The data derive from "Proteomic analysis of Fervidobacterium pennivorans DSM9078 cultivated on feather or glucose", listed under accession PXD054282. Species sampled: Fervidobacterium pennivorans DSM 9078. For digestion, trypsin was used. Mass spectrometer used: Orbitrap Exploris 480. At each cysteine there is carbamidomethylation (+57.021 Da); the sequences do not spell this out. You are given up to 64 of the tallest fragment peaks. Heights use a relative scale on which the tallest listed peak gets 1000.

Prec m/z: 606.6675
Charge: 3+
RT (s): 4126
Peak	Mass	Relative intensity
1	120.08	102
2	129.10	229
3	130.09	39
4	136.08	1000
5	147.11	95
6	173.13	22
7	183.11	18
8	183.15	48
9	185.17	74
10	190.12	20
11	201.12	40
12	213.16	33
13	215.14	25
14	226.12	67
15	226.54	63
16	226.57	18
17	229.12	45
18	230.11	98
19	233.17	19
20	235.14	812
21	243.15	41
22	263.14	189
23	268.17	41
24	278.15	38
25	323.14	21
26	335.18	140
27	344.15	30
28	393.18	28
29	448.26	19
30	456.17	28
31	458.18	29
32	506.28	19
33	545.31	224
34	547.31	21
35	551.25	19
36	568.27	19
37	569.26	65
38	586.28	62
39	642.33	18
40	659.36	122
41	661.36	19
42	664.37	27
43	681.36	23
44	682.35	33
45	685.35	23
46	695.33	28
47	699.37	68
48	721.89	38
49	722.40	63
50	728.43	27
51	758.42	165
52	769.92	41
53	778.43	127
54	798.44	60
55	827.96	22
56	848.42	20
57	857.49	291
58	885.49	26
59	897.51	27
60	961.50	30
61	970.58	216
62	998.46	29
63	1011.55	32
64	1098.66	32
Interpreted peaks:
y1-H2O: 129.10
y1-NH3: 130.09
immonium Y: 136.08
y1: 147.11
int. VL-CO: 185.17
int. LD-CO: 201.12
int. VL: 213.16
int. LD: 229.12
a2: 235.14
int. NK: 243.15
b2: 263.14
int. PIG: 268.17
y2: 278.15
y3: 335.18
int. LDD: 344.15
y4: 448.26
y5: 545.31
y6-NH3: 642.33
y6: 659.36
y12++: 664.37
y13++: 721.89
y7: 758.42
y14-NH3++: 769.92
y14++: 778.43
y15++: 827.96
b7: 848.42
y8: 857.49
b8: 961.50
y9: 970.58
Likeliest peptide: YVLDDNKIVVNPIGMK
Probability correct: 99%
Modifications: none; Mass error: +2.7 ppm; Cleavages seen: 13 of 15; Source protein: Cell division protein FtsA (Ferpe_0379, H9UAH6); Position in protein: 136-151; Species: Fervidobacterium pennivorans; Order not shown by the fragments: D5-K7